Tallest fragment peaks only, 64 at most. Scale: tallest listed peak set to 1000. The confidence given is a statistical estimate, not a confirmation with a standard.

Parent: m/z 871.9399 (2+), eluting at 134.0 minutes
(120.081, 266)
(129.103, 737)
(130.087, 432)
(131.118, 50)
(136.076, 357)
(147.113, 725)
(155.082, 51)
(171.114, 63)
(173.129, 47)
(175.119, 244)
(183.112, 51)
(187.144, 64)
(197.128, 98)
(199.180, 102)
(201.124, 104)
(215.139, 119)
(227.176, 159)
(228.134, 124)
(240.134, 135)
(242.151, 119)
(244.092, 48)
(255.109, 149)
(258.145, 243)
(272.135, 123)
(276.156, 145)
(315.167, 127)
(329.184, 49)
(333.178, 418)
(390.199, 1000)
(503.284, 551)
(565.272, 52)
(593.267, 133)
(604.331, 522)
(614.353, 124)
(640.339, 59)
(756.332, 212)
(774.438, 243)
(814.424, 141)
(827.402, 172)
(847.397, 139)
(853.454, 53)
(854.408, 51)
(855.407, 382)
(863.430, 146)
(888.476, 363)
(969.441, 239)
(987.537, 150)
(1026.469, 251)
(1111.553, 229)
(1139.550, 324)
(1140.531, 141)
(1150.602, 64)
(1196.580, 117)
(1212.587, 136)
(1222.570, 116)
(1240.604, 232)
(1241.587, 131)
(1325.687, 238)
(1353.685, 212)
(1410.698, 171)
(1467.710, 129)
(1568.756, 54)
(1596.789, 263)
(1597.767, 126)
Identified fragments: 147.113 (y1), 276.156 (y2), 333.178 (y3), 390.199 (y4), 503.284 (y5), 604.331 (y6), 774.438 (y8), 888.476 (y9), 987.537 (y10), 1150.602 (y11), 814.424 (y15^2), 272.135 (b2), 593.267 (b5), 756.332 (b6), 855.407 (b7), 969.441 (b8), 1026.469 (b9), 1139.550 (b10), 1240.604 (b11), 1353.685 (b12), 1410.698 (b13), 1467.710 (b14), 1596.789 (b15), 129.103 (y1-H2O), 130.087 (y1-NH3), 258.145 (y2-H2O), 315.167 (y3-H2O), 640.339 (y12-H2O^2), 255.109 (b2-NH3), 1222.570 (b11-H2O), 565.272 (a5), 827.402 (a7), 1111.553 (a10), 1325.687 (a12), 863.430 (precursor-NH3^2), 171.114 (GL internal), 187.144 (LT-CO internal), 197.128 (LT-H2O internal), 215.139 (LT internal), 228.134 (LGG internal), 244.092 (GGQ(deam) internal), 329.184 (TLGG internal), 120.081 (imm F), 136.076 (imm Y)
Possible identities:
1. DRSSFYVNGLTLGGQ(deam)K - secure
Mods: deamidation on Q15; Precursor error: +1.0 ppm; Cleavages seen: 13 of 15; Protein match: Profilin-1 (PFN1, P07737); Location: 55-70; Protein's organism: Homo sapiens

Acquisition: Sampled organism(s): Homo sapiens. Conditions of this sample: material: cell line; strain: HEYA8. Cleaved with trypsin. Fragmentation = HCD.